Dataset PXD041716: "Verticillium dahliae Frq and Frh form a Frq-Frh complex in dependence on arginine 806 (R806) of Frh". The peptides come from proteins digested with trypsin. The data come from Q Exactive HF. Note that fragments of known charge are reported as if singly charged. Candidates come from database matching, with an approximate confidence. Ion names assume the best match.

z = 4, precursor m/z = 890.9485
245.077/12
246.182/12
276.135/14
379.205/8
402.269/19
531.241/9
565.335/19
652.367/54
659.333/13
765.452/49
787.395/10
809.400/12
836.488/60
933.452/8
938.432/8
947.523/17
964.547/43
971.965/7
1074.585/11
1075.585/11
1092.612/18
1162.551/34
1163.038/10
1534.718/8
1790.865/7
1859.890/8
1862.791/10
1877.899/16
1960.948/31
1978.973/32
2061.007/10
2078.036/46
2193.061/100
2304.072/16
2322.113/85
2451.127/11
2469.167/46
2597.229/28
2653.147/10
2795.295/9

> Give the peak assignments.
y2 +VK 246.182, y4 +GV 402.269, y5 +Y 565.335, y6 +S 652.367, y7 +I 765.452, y8 +A 836.488, y9 +Q 964.547, y10 +Q 1092.612, b5 531.241, b6 +K 659.333, b17 1790.865, b18 +S 1877.899, b19 +T 1978.973, b20 +V 2078.036, b21 +D 2193.061, b22 +E 2322.113, b23 +F 2469.167, b24 +Q 2597.229, y9-NH3 947.523, y10-H2O 1074.585, y10-NH3 1075.585, b18-H2O 1859.890, b19-H2O 1960.948, b20-NH3 2061.007, b22-H2O 2304.072, DE internal 245.077, FQ internal 276.135

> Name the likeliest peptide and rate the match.
GSKEEKPVFFVFHGGSGSTVDEFQQAISYGVVK
How sure: secure

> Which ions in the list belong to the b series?
b5, b6, b17, b18, b19, b20, b21, b22, b23 and b24.

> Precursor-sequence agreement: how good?
That is an error of +0.7 ppm, since the calculated m/z is 890.9479.

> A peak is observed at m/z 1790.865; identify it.
You are looking at b17 at m/z 1790.865, which corresponds to the first 17 residues (GSKEEKPVFFVFHGGSG), charge 1+.